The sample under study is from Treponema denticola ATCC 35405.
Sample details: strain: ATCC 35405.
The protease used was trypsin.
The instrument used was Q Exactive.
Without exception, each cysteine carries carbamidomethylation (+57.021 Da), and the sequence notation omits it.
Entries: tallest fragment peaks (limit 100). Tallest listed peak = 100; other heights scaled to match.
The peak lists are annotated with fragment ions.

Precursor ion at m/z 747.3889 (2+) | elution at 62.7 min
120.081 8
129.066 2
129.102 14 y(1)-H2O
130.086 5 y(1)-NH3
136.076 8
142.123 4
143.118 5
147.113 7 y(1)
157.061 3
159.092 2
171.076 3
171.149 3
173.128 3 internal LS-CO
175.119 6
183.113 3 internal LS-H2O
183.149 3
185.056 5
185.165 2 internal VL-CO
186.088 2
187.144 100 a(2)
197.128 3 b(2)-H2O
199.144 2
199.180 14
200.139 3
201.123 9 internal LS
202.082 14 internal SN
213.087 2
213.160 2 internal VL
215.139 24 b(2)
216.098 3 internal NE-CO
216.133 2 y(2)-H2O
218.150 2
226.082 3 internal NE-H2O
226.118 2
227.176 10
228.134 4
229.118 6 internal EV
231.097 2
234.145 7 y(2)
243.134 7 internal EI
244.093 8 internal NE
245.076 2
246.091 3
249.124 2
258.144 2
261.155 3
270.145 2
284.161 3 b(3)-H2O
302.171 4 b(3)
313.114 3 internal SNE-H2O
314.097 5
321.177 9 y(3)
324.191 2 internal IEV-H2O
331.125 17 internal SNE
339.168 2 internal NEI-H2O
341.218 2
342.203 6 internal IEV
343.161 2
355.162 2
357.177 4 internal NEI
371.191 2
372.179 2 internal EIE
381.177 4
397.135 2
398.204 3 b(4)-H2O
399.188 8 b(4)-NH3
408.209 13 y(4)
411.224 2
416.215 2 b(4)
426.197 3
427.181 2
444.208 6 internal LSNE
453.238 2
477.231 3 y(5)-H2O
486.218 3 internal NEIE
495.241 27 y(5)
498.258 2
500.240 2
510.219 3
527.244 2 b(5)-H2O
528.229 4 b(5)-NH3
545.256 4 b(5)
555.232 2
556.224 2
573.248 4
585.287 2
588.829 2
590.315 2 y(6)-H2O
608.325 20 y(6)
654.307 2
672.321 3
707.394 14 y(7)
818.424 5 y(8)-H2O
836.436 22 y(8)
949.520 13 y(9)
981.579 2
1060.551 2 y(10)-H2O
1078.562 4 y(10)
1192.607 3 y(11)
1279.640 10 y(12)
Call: TLSNEIEVLSSSSK (prob. 99%)
Modified residues: none; Formula: C62H108N16O26; Calculated mass: 1492.7621 Da; Precursor error: +0.8 ppm; Intensity explained: 73%; Cleavages seen: 12 of 13; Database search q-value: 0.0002; Protein match: Methyl-accepting chemotaxis protein (TDE_2270, Q73KE8); Measured neutral mass: 1492.763 Da; Stretches of unproven order: T1-L2